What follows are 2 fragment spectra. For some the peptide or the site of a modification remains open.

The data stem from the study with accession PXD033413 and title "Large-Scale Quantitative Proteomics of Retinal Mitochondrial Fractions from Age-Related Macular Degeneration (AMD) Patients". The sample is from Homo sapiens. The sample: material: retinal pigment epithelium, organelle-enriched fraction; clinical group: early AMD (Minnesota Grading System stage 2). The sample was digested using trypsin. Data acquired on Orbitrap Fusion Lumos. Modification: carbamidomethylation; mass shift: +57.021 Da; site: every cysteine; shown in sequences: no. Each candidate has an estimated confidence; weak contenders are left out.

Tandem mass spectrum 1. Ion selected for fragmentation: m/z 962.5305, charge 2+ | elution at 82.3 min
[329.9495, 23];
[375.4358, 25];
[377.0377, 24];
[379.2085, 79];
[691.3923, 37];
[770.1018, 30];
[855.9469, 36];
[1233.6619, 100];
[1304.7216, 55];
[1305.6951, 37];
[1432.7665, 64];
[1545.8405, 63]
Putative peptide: LQHIQAPLSWELVRPH 90%
Peak assignments: 379.21 b3, 691.39 b6, 1233.66 y10, 1304.72 y11, 1432.77 y12, 1545.84 y13

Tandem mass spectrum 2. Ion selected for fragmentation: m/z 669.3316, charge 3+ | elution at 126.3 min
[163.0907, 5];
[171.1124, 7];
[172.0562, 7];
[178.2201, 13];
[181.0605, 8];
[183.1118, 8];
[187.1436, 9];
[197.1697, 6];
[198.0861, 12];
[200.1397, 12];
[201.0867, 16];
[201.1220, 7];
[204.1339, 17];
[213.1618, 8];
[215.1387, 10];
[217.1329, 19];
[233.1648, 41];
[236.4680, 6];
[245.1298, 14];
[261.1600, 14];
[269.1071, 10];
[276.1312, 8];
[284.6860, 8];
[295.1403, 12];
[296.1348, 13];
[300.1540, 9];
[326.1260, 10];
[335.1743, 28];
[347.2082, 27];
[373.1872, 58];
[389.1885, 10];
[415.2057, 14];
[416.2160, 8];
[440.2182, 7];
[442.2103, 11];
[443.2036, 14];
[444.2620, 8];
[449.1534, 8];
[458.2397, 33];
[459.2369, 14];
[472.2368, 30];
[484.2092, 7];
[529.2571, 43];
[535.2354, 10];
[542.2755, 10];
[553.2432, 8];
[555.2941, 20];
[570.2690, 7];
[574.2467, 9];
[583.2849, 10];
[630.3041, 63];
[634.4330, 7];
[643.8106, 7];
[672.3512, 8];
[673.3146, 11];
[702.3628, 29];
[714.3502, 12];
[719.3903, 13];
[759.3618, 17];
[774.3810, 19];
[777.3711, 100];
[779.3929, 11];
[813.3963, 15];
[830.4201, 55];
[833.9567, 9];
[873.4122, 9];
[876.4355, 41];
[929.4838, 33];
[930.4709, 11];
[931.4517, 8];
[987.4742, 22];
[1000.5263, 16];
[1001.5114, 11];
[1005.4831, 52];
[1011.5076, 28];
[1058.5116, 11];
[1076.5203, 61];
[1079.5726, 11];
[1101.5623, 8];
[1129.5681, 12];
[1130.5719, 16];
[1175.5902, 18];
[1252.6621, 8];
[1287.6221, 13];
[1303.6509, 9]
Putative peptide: FLSQPFQ[-17.0265]VAEVFTGHMGK 40%; alternatively FLSQ[-17.0265]PFQVAEVFTGHMGK 35%; alternatively other 25%
Peak assignments for the first candidate: 171.11 internal-VA, 183.11 internal-LS-H2O, 201.09 internal-AE, 201.12 internal-LS, 204.13 y2, 217.13 internal-PF-CO, 233.16 a2, 245.13 internal-PF, 261.16 b2, 269.11 internal-HM, 296.13 internal-TGH, 300.15 internal-VAE, 326.13 internal-GHM, 335.17 y3, 373.19 internal-QPF, 389.19 y7++, 443.20 internal-FTGH, 458.24 b4-H2O, 472.24 y4, 529.26 y5, 555.29 b5-H2O, 630.30 y6, 643.81 y12++, 702.36 b6-H2O, 759.36 y7-H2O, 777.37 y7, 813.40 b7-H2O, 873.41 y16++, 876.44 y8, 930.47 b8, 987.47 y9-H2O, 1001.51 b9, 1005.48 y9, 1058.51 y10-H2O, 1076.52 y10, 1175.59 y11